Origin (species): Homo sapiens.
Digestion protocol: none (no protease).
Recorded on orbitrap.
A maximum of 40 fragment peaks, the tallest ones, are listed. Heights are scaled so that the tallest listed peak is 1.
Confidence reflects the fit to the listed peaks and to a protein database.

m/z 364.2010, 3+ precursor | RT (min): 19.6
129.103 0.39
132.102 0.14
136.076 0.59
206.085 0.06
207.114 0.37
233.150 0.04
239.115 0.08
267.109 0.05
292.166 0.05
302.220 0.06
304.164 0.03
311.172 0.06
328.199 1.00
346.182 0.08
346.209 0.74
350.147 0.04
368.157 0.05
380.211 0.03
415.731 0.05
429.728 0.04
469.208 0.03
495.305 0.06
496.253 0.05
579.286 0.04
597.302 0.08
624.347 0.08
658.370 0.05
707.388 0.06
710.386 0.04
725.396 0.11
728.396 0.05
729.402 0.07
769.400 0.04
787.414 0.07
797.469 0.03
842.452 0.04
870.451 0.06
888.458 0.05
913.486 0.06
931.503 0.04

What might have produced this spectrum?
AYKKTHETL
Probability correct: 0.98

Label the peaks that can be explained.
132.102 → y_1
136.076 → immonium Y
207.114 → a_2
233.150 → y_2
350.147 → internal-THE-H2O
368.157 → internal-THE
429.728 → b_7^2+
469.208 → internal-THET
495.305 → internal-KKTH
496.253 → internal-KTHE
710.386 → y_6-H2O
728.396 → y_6
729.402 → b_6

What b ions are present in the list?
b6 and b7.

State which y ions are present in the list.
y1, y2 and y6.

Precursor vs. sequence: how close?
Referenced to the computed m/z of 364.2012, the error is -0.6 ppm.

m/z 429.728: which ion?
The peak at m/z 429.728 is assigned to b_7^2+, which represents the first 7 residues (AYKKTHE), charge 2+.